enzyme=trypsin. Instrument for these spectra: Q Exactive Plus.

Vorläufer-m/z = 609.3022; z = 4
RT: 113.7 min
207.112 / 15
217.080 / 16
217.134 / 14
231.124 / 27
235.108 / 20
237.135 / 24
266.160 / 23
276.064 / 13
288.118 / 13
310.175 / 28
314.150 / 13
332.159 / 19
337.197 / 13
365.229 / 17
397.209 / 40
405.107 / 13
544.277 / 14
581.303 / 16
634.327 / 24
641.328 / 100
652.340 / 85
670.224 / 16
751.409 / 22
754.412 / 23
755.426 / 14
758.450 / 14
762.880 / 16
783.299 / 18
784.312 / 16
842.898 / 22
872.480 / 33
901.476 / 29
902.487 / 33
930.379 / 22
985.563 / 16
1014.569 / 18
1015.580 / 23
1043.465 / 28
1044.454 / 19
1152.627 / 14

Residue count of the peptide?
20 residues.

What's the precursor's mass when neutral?
2433.180 Da, i.e. (m/z − 1.00728) × 4.

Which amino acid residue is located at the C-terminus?
It is lysine (K).

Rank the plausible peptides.
* KHVSEAVC(cam)DEQHLFLPFSYK: almost certain, 99%

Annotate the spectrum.
| m/z | ion |
|---|---|
| 641.328 | y5+ |
| 652.340 | b6+ |
| 397.209 | y3+ |
| 902.487 | y7+ 13C |
| 901.476 | y7+ |
| 310.175 | y2+ |
| 634.327 | b6-H2O+ |
| 237.135 | HV internal |
| 754.412 | y6+ |
| 266.160 | b2+ |
| 751.409 | b7+ |
| 235.108 | FS internal |
| 332.159 | PFS internal |
| 1014.569 | y8+ |
| 365.229 | b3+ |
| 581.303 | b5+ |
| 217.080 | SE internal |
| 207.112 | FS-CO internal |
| 544.277 | y4+ |
| 314.150 | PFS-H2O internal |
| 288.118 | SEA internal |
| 276.064 | C(cam)D internal |
| 405.107 | C(cam)DE internal |

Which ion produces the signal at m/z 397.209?
You are looking at y3+ at m/z 397.209, which corresponds to the last 3 residues (SYK), charge 1+.

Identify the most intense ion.
m/z 641.328 = y5+; the last 5 residues (PFSYK), charge 1+.